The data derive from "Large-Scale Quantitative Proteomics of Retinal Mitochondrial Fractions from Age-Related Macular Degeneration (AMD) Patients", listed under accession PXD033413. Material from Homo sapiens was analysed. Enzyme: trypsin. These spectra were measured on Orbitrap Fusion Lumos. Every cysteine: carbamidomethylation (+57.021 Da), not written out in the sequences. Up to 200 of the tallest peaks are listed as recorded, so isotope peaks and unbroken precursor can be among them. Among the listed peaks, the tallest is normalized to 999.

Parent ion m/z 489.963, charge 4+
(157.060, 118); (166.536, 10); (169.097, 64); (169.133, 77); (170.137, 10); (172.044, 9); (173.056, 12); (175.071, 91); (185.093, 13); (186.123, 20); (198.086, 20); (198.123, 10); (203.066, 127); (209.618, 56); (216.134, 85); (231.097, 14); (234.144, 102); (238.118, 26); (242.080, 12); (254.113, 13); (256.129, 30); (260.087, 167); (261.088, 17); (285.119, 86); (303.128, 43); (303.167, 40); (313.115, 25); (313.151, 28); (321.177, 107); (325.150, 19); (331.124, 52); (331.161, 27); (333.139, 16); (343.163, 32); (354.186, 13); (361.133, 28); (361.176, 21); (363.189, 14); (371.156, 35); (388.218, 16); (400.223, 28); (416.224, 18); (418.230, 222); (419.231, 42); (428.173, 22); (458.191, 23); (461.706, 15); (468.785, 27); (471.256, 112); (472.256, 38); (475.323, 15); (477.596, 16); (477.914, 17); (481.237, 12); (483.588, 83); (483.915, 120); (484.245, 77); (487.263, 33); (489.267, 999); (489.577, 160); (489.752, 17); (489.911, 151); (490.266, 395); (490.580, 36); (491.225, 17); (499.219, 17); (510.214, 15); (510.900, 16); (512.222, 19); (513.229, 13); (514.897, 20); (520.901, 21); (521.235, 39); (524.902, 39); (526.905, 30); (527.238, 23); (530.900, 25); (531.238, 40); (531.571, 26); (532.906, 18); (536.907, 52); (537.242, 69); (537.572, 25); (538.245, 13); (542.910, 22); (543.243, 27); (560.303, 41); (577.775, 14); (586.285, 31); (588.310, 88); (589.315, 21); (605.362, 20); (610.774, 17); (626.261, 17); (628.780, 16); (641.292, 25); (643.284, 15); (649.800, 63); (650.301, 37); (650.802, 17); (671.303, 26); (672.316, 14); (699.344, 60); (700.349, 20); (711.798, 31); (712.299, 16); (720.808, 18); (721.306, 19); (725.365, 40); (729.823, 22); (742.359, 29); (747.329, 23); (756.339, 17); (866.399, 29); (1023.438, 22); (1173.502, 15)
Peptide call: SDGAPASDSKPGSSEAAPSSK plus an aluminium ion in place of three protons (+23.958 Da), site not determined, 90%
Source protein: Brain acid soluble protein 1 (BASP1, P80723)
Organism: Homo sapiens
Measured neutral mass: 1955.823 Da
Interpreted peaks:
234.144	y2
321.177	y3
418.230	y4
209.618	y4 2+
560.303	y6
628.780	y13 2+
729.823	y15 2+
542.910	y17 3+
203.066	b2
260.087	b3
331.124	b4
428.173	b5
499.219	b6
216.134	y2-H2O
303.167	y3-H2O
400.223	y4-H2O
471.256	y5-H2O
1023.438	y11-H2O
512.222	y11-H2O 2+
720.808	y15-H2O 2+
721.306	y15-NH3 2+
756.339	y16-H2O 2+
242.080	b3-H2O
313.115	b4-H2O
175.071	a2
303.128	a4
169.097	AP internal
173.056	DG internal
185.093	PS internal
238.118	PAS-H2O internal
256.129	PAS internal
313.151	DSK-H2O internal
331.161	DSK internal
343.163	APSS internal
361.133	ASDS internal
371.156	PASD internal
586.285	PASDSK internal
261.088	b3 iso1
419.231	y4 iso1
472.256	y5-H2O iso1
543.243	y17 3+ iso1